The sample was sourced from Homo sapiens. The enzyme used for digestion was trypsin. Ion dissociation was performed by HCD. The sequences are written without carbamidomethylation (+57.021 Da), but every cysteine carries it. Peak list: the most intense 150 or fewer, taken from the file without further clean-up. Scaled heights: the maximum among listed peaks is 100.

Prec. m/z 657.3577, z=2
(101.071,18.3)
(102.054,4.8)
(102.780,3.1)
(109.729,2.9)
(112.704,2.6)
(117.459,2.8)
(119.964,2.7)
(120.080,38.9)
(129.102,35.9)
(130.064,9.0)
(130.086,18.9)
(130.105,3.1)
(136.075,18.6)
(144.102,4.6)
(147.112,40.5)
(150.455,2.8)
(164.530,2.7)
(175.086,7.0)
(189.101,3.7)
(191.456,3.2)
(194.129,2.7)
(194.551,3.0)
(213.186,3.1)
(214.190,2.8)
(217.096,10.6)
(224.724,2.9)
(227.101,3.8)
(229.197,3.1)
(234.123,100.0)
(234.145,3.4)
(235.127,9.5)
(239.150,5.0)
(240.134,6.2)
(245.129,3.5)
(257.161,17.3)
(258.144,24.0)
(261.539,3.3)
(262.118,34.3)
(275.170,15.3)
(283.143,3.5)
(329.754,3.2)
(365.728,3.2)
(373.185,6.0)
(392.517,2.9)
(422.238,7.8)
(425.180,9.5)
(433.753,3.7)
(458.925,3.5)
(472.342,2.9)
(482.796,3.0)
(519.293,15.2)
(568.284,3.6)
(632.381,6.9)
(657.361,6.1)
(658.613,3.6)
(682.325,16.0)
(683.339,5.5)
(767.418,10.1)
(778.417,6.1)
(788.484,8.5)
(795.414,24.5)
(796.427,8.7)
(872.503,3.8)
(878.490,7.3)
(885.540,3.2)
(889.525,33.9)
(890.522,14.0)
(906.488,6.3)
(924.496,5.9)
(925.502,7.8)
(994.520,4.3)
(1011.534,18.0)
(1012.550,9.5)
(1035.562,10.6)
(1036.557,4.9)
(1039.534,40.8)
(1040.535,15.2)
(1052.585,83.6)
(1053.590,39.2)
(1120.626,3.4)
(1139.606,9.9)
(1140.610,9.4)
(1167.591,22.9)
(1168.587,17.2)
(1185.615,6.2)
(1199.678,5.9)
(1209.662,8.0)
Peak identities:
101.071: Imm-Q
120.080: Imm-F
129.102: y1-18
130.086: y1-17
130.105: y1-18 isotope
136.075: Imm-Y
147.112: y1
234.123: a2
235.127: a2 isotope
245.129: int PF
257.161: y2-18
258.144: y2-17
262.118: b2
275.170: y2
373.185: int PFQ
422.238: y3
425.180: b3
519.293: y4
568.284: int FYTR
632.381: y5
682.325: b5
767.418: a6
788.484: y6
795.414: b6
872.503: y7-17
889.525: y7
890.522: y7 isotope
1011.534: a8
1035.562: y8-17
1036.557: y8-17 isotope
1039.534: b8
1040.535: b8 isotope
1052.585: y8
1053.590: y8 isotope
1167.591: b9
1168.587: b9 isotope
Peptide candidates:
  NFYTRLPFQK - 0.99
PTMs: none; Calculated mass: 1312.6928 Da; Matched intensity: 76%; Bonds covered: 8 of 9; From protein: Thyroglobulin (TG, P01266); Protein positions: 1963-1972; Organism: Homo sapiens